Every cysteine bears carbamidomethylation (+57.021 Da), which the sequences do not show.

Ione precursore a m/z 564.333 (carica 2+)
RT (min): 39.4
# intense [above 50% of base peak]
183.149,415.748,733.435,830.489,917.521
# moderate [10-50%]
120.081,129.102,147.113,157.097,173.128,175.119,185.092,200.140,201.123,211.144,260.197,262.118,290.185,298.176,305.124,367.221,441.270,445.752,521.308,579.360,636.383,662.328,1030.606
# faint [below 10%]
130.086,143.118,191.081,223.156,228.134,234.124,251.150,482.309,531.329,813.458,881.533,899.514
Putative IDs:
1. PISPPGPPIPR | almost certain, 99%
Modified residues: none | Monoisotopic mass: 1126.6499 Da | Matched intensity: 70% | Cleavages seen: 8 of 10 | Protein match: Titin (TTN, Q8WZ42) | Protein's organism: Homo sapiens
Labelled peaks: SP-CO internal at 157.097, IS-CO internal at 173.128, y1 at 175.119, a2 at 183.149, SP internal at 185.092, IS internal at 201.123, b2 at 211.144, y5 2+ at 290.185, b3 at 298.176, y7 2+ at 367.221, y8 2+ at 415.748, y4 at 482.309, y5 at 579.360, y6 at 636.383, y7 at 733.435, y8-NH3 at 813.458, y8 at 830.489, y9-H2O at 899.514, y9 at 917.521, y10 at 1030.606

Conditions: The sample derives from Homo sapiens. Sample details: clinical group: histologically normal; time: adult; material: heart; extract: basic reversed-phase peptide fractionation; method: basic reversed-phase fractionation, LTQ Orbitrap Elite; fraction: 15. How were the ions fragmented? By HCD.